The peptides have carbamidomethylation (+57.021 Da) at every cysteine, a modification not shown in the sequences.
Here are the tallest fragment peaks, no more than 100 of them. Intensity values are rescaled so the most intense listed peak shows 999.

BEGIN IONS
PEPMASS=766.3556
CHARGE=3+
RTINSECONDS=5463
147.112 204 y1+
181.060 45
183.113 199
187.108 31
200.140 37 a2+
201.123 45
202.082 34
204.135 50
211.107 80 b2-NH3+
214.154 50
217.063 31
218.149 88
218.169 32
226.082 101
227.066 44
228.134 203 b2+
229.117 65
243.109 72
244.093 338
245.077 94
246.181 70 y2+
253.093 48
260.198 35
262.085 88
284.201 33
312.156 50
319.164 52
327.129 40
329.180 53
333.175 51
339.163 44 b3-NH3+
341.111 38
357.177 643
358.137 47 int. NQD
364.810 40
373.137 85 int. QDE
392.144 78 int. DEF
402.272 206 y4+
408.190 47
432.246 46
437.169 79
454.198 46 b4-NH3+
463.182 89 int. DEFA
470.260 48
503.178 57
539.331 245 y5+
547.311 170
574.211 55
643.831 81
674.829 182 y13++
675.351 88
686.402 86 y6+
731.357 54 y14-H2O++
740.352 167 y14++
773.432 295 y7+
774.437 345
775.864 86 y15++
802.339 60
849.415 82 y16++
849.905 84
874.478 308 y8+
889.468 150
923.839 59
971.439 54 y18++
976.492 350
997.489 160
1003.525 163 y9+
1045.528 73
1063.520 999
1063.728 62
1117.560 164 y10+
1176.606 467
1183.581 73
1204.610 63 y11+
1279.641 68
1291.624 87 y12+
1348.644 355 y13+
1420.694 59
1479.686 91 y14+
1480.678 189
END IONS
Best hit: LNQDEFAMGSSNETSFHGVVK (prob. 99%)
Error: +0.9 ppm
Intensity explained: 37%
Bond coverage: 17 of 20
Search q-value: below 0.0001
Order not shown by the fragments: L1-N2, D4-E5, G18-V19

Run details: Sample details: organism: Bdellovibrio bacteriovorus; material: cells; extract: whole cell extract; method: Q Exactive, HCD, 120 min gradient. The protease here was trypsin. Fragmentation type: HCD.